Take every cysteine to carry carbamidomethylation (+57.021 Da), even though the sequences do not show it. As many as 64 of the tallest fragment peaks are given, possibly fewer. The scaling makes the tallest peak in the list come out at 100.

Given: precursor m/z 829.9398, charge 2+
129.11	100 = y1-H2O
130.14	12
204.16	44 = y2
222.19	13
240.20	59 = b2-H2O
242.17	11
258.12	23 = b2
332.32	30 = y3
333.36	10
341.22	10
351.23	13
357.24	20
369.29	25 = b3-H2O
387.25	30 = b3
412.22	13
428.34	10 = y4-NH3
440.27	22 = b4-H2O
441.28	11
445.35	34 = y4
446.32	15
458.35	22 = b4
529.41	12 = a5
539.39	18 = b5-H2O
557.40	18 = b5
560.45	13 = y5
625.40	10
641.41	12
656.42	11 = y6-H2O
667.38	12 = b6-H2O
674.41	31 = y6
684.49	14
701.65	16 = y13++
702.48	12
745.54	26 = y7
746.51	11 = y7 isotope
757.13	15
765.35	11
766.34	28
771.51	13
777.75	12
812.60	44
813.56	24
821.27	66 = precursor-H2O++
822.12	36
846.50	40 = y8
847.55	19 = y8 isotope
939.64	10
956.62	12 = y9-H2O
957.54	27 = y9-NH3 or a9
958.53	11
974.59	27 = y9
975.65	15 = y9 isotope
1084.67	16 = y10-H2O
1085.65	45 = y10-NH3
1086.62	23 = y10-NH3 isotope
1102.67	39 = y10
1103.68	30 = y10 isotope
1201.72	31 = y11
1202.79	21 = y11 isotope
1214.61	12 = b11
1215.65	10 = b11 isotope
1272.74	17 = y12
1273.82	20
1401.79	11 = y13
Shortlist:
* EKEAVQQTANDLKGK (prob. 0.99)
Precursor error: +0.9 ppm
Species: Exaiptasia diaphana
Order not fixed by the main ion series: E1-K2, G14-K15

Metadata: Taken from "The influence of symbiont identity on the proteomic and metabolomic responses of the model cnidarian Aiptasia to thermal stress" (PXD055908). The origin of the sample is Exaiptasia diaphana. Recorded for this sample: material: host tissue fraction (symbionts removed). Proteins were subjected to digestion with trypsin. MS2 spectra: HCD, acquired on Orbitrap Fusion Lumos. Fragment m/z values are accurate only to about 0.5.